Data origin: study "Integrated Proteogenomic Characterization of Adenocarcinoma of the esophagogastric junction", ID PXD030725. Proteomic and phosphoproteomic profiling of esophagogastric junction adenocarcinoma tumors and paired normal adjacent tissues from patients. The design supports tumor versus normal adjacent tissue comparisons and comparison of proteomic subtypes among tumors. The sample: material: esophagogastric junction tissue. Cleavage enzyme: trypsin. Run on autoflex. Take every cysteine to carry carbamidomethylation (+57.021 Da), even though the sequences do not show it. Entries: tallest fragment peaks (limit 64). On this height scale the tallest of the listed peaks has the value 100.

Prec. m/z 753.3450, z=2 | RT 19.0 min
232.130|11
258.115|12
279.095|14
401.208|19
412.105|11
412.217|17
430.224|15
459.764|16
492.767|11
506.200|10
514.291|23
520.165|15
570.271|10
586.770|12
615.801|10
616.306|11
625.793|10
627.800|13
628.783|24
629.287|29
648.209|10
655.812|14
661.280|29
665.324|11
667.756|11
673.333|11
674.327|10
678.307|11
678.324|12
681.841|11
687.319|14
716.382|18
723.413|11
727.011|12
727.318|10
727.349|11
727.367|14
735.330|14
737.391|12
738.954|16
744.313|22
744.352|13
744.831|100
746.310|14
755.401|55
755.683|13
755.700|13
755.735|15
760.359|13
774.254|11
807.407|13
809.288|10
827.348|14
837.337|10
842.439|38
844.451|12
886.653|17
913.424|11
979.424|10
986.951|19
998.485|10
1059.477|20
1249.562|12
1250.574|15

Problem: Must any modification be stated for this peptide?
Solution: Modifications to report: none.

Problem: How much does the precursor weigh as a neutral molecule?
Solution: Neutral mass: 1504.675 Da; formula: (m/z − 1.00728) × 2.

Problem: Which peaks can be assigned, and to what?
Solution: 232.130 = y2, 412.217 = b4-H2O, 430.224 = b4, 616.306 = b5, 628.783 = b13-H2O^2, 629.287 = b13-NH3^2, 673.333 = b6, 678.324 = b14-H2O^2, 687.319 = b14^2, 744.352 = precursor-H2O^2, 744.831 = precursor-NH3^2, 760.359 = b7, 913.424 = b10-H2O, 1059.477 = b11

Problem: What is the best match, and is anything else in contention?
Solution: KDSVWGSGGGQQSVN (confidence 99%)